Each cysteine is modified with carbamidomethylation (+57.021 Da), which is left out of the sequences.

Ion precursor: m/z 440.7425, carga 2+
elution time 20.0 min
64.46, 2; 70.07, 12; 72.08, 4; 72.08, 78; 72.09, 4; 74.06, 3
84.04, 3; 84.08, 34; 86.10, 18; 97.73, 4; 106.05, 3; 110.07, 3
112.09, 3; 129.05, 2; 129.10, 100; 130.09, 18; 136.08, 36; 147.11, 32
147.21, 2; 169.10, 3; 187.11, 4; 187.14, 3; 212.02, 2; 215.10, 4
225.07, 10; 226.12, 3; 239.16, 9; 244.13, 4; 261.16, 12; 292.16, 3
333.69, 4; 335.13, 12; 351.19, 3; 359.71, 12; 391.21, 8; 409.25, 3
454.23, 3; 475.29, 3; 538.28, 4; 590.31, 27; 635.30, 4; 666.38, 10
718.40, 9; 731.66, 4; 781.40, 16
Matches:
- VDKEYVK (high, 99%)
Modified residues: none
Monoisotopic mass: 879.4702 Da
Share of listed intensity explained: 68%
Bond coverage: 6 of 6
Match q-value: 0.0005
Protein's organism: Homo sapiens
Residues whose order the peaks leave open: none
Ions assigned: 147.11 y_1, 409.25 y_3, 538.28 y_4, 666.38 y_5, 333.69 y_5++, 781.40 y_6, 391.21 y_6++, 215.10 b_2, 635.30 b_5, 129.10 y_1-H2O, 130.09 y_1-NH3, 454.23 b_4-H2O, 187.11 a_2, 244.13 DK internal, 72.08 imm. V, 84.04 imm. E-H2O, 84.08 imm. K-NH3, 136.08 imm. Y

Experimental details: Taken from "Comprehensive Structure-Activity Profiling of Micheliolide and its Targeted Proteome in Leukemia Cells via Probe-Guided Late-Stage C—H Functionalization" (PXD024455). The origin of the sample is Homo sapiens. The sample: strain: M9-ENL1; material: cell lysate; extract: neutravidin pull-down with biotinylated micheliolide probe. The protease used was trypsin. Acquisition details: instrument Q Exactive Plus, fragmentation HCD.